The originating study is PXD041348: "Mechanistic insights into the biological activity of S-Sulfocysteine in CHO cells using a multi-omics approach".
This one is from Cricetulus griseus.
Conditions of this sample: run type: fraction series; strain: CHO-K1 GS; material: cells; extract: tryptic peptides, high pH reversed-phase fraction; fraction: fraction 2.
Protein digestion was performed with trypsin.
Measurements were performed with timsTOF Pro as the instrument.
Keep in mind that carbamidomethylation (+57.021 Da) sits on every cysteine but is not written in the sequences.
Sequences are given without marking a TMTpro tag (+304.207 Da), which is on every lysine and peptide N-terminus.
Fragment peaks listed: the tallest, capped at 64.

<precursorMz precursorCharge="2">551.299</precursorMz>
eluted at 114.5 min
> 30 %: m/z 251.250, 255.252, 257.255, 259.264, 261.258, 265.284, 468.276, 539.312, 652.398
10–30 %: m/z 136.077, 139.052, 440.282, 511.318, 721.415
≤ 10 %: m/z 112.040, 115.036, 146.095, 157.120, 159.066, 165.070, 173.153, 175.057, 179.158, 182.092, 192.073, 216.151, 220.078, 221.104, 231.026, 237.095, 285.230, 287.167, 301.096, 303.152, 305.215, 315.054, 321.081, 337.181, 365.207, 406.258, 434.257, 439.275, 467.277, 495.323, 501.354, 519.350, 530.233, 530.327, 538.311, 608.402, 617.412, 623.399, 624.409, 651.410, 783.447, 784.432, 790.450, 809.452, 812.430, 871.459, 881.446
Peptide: YAICSAL (moderate, 80%)
Peak labels: 468.276 (b1); 539.312 (b2); 652.398 (b3); 812.430 (b4); 881.446 (b5-H2O); 440.282 (a1); 511.318 (a2); 624.409 (a3); 784.432 (a4); 136.077 (imm(Y)); 305.215 (intact tag)